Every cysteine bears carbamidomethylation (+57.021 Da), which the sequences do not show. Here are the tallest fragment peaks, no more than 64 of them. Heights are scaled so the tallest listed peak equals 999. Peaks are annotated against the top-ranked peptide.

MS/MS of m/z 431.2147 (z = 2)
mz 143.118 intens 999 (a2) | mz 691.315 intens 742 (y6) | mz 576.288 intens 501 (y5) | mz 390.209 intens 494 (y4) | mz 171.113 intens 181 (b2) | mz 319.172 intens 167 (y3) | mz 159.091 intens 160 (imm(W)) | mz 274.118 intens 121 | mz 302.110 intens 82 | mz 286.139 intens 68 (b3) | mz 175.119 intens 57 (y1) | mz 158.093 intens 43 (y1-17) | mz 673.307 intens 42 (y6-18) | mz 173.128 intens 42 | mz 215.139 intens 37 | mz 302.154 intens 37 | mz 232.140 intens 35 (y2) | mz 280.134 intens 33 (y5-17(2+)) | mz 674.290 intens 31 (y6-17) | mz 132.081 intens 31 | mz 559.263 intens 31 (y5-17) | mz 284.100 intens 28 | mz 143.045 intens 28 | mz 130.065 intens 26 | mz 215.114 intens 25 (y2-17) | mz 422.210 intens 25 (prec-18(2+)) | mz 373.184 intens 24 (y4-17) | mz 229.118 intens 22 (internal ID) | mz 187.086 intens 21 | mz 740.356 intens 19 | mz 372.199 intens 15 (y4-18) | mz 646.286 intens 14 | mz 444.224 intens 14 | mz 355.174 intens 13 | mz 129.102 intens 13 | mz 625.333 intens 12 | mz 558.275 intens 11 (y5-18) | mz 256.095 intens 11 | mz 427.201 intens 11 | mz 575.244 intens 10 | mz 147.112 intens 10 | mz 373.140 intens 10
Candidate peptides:
1. GIDWASGR (0.99)
Modified residues: none; Calculated monoisotopic mass: 860.4141 Da; Error: +0.9 ppm; Share of listed intensity explained: 86%; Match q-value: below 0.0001; Organism: Homo sapiens; Specificity: one end was not made by the enzyme

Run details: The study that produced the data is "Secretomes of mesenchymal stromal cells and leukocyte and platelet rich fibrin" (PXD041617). Organism of origin: Homo sapiens. Experimental condition: material: L-PRF conditioned medium; extract: conditioned medium, 3 kDa ultrafiltration. Digestion of the proteins employed trypsin. Setup: LTQ Orbitrap Elite, HCD.